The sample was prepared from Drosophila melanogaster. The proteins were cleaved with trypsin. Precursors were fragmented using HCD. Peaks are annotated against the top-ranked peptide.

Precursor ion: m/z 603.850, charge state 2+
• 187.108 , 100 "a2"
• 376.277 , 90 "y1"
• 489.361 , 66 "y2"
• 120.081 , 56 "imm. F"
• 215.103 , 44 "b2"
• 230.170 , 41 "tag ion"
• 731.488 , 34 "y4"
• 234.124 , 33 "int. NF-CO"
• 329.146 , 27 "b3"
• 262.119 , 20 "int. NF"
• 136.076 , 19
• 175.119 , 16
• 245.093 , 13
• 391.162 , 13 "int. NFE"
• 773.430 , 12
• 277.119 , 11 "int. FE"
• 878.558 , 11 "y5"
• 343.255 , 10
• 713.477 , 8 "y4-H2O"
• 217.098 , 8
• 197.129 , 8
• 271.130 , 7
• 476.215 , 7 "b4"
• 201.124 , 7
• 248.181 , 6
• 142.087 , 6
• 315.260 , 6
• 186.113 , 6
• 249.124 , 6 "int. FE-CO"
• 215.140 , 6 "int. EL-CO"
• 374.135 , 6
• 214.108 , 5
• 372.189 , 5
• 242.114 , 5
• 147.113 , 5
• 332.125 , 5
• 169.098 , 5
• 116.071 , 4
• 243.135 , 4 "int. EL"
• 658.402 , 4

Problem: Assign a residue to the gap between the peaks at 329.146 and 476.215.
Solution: Gap: 147.069 | Match: phenylalanine (F) | Residue mass: 147.068

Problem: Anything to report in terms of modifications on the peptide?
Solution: Yes, it carries a TMT 6/10/11-plex tag on K8.

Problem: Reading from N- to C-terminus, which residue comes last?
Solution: K, that is, lysine.

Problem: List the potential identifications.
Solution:
1. DVNFELIK(tmt) (secure)

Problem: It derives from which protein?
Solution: T-complex protein 1 subunit epsilon (CCT5, Q7KKI0), residues 204 to 211 (other genes whose proteins hold it: 1).

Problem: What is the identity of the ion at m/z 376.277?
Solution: The peak at m/z 376.277 is the ion y1, which here means the last residue (K), charge 1+.